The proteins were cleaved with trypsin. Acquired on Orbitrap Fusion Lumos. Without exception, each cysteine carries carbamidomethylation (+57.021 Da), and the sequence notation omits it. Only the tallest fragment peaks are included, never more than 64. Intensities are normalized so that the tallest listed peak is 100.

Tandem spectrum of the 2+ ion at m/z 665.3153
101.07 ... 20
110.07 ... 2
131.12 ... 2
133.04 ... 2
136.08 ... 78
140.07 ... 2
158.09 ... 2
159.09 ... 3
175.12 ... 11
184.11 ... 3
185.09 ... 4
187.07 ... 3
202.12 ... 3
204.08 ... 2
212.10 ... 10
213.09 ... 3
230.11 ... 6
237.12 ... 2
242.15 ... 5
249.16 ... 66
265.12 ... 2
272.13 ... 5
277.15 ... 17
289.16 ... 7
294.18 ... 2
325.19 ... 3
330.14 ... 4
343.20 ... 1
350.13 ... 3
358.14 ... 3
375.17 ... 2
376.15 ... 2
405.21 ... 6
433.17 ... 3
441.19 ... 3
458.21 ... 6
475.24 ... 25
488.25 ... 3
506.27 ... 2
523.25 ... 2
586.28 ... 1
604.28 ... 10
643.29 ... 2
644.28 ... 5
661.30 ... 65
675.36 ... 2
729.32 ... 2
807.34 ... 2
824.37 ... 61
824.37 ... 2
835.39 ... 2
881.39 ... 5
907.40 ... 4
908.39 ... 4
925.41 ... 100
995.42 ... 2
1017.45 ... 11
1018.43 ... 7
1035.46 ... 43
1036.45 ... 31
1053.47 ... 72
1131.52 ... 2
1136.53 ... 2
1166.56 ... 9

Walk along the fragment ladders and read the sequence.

The precursor ion at m/z 665.3153 carries charge 2+, so its neutral mass is 1328.616 Da.

y series read C-terminus first; origin at water plus a proton (19.018):
y1 175.12: +156.10 = R
y2 289.16: +114.04 = N
y3 475.24: +186.08 = W
y4 604.28: +129.04 = E
y5 661.30: +57.02 = G
y6 824.37: +163.07 = Y
y7 925.41: +101.04 = T
y8 1053.47: +128.06 = Q
y9 1166.56: +113.09 = L/I
MH+ minus the last y ion: 163.06 = Y

b ions in order from the N-terminus, measured from a proton (1.007):
b2 277.15: +276.14 = possibly L/I + Y (order not shown)
b3 405.21: +128.06 = Q

Answer: the peptide is YLQTYGEWNR, with calculated mass 1328.615 Da. The mass differences alone cannot distinguish L from I.

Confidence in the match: 0.99
Assignments: imm Q at 101.07; imm Y at 136.08; y1-NH3 at 158.09; imm W at 159.09; y1 at 175.12; internal GE at 187.07; internal QT-CO at 202.12; internal QT-H2O at 212.10; internal QT at 230.11; internal TY-CO at 237.12; internal LQ at 242.15; a2 at 249.16; internal TY at 265.12; y2-NH3 at 272.13; b2 at 277.15; y2 at 289.16; internal LQT-H2O at 325.19; internal LQT at 343.20; internal YGE at 350.13; b3 at 405.21; y3-NH3 at 458.21; y3 at 475.24; b4-H2O at 488.25; y4-H2O at 586.28; y4 at 604.28; y5-H2O at 643.29; y5-NH3 at 644.28; y5 at 661.30; y6-NH3 at 807.34; y6 at 824.37; y7-H2O at 907.40; y7-NH3 at 908.39; y7 at 925.41; y8-H2O at 1035.46; y8-NH3 at 1036.45; y8 at 1053.47; y9 at 1166.56